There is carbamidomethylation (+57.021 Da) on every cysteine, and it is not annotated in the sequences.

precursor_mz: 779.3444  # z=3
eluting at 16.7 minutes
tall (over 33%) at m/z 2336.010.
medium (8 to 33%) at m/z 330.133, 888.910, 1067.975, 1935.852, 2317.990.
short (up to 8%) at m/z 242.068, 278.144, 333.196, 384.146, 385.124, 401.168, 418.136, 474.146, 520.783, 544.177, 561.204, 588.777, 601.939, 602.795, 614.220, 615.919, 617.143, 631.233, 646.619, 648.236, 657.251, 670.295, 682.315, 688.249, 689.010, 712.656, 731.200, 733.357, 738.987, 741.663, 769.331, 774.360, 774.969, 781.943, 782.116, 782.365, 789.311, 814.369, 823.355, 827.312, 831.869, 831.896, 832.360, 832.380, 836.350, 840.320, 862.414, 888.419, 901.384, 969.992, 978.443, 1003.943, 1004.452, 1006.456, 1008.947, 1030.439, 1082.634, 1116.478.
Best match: NSGAACLDANGEAKDENGNAVMK (good)
Mods: only the fixed ones
Molecular formula: C91H150N30O38S2
Theoretical neutral mass: 2335.0169 Da
Error: -2.4 ppm
Bond coverage: 9 of 22
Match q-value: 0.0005
Neutral mass: 2335.011 Da
Peptide ends: one end was not made by the enzyme
Residues whose order the peaks leave open: N1-S2, G3-A4, A9-E12, A13-D15, N17-K23
Interpreted peaks: 330.133: b4, 384.146: b5-NH3, 401.168: b5, 544.177: b6-NH3, 561.204: b6, 588.777: y11 2+, 657.251: b7-NH3, 733.357: y7, 774.360: y15 2+, 789.311: b8, 823.355: y16-NH3 2+, 831.869: y16 2+, 862.414: y8, 888.419: y17 2+, 1003.943: y19 2+, 1004.452: y19 2+ isotope, 1030.439: y20-H2O 2+, 1067.975: y21 2+, 1935.852: y18, 2336.010: parent

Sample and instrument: Protein cleavage by trypsin.